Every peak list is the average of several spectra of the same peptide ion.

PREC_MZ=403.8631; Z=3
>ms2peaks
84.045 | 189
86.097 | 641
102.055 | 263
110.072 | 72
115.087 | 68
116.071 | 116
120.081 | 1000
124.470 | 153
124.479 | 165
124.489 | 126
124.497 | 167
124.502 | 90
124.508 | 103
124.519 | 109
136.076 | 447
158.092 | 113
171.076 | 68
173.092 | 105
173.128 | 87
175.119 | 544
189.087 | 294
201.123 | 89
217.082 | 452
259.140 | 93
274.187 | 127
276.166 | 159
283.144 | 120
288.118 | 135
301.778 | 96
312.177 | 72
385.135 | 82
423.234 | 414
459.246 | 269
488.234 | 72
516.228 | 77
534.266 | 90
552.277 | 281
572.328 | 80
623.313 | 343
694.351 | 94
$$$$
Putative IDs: {"SEADIAAEFTR": "99%"}
Modified residues: none
Formula: C51H80N14O20
Monoisotopic mass: 1208.5673 Da
Cleavages seen: 8 of 10
Organism: Escherichia coli
Stretches of unproven order: S1-E2, D4-I5
Ions assigned:
imm(E-H2O)	84.045
imm(L/I)	86.097
imm(E)	102.055
imm(F)	120.081
y1-NH3	158.092
y1	175.119
a2	189.087
b2	217.082
y2-NH3	259.140
y2	276.166
b3	288.118
b4-H2O	385.135
y3	423.234
a5	488.234
b5	516.228
y4-H2O	534.266
y4	552.277
y5	623.313
y6	694.351

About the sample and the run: The sample is from Escherichia coli. Fragmentation by HCD.